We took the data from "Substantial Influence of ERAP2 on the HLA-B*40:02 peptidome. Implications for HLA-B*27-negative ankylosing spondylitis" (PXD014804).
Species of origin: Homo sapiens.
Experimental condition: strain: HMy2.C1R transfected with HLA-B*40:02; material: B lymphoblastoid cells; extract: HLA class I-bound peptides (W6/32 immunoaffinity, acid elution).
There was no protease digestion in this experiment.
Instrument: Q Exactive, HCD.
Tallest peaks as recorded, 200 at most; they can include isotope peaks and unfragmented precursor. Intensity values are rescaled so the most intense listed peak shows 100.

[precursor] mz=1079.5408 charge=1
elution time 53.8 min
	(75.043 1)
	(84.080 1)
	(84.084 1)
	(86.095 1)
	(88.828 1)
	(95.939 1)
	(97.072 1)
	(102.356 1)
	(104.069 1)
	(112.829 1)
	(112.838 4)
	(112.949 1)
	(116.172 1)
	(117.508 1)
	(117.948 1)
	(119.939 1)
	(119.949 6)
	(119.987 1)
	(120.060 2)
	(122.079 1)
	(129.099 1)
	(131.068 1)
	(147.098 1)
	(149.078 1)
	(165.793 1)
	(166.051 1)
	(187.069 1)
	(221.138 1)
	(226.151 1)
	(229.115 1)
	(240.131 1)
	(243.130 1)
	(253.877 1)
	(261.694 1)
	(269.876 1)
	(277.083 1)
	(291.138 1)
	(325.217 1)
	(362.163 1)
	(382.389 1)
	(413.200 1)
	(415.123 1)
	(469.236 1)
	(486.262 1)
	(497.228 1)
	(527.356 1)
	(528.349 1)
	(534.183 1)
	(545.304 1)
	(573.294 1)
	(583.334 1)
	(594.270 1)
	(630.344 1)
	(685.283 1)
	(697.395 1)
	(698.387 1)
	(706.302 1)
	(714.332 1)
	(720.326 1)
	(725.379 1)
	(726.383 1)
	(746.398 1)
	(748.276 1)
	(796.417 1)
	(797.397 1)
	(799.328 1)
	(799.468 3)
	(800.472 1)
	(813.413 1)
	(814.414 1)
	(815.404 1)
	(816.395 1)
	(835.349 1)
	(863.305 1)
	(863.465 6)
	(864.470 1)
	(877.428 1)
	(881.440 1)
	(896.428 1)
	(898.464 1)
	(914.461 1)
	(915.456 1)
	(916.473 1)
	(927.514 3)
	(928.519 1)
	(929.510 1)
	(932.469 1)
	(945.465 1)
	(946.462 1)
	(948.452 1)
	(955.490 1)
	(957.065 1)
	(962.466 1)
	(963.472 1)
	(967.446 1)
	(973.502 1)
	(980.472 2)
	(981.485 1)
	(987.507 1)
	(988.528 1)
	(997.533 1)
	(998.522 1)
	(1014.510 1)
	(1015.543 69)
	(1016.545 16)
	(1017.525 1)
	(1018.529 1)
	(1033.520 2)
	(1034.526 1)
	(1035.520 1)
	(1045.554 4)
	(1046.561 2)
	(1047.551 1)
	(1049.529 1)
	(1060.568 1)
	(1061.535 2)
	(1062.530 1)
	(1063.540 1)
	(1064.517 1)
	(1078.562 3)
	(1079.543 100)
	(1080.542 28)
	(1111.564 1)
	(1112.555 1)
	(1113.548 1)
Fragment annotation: y5 = 594.270 | y7 = 863.465 | b4 = 486.262 | b5 = 573.294 | b6 = 720.326 | b8 = 962.466 | y7-CH4SO = 799.468 | b4-NH3 = 469.236 | b7-H2O = 815.404 | b7-NH3 = 816.395 | b8-CH4SO = 898.464 | a5 = 545.304 | precursor-CH4SO = 1015.543 | precursor-H2O = 1061.535 | precursor = 1079.543 | imm L/I = 86.095 | y7-CH4SO iso1 = 800.472 | y7 iso1 = 864.470 | b8 iso1 = 963.472 | precursor-CH4SO iso1 = 1016.545 | precursor-H2O iso1 = 1062.530 | precursor-H2O iso2 = 1063.540 | precursor iso1 = 1080.542
Possible identities:
- SELRSM[Oxidation]LEV	high, 90%
PTMs: oxidation on M6
Chemical formula: C44H78N12O17S
Theoretical neutral mass: 1078.5329 Da
Intensity explained: 79%
Bonds covered: 5 of 8
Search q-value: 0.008
Organism: Homo sapiens
Measured neutral mass: 1078.534 Da